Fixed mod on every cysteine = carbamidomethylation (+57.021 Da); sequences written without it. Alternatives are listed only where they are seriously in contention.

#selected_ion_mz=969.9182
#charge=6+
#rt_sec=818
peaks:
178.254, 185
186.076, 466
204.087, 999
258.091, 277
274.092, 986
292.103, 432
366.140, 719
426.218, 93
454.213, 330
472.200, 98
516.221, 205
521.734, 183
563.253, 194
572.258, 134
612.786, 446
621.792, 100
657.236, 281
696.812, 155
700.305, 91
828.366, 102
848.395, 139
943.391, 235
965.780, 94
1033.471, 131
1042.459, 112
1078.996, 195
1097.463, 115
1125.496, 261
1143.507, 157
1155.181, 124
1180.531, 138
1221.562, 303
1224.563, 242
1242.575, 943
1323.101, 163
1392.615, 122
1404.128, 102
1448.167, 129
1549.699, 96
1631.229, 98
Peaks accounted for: none made
Proposed sequence: no reliable match
Neutral mass: 5813.466 Da

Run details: The sample was obtained from Homo sapiens. Peptides were generated by digestion with trypsin. Acquisition details: instrument Orbitrap Fusion Lumos, fragmentation HCD.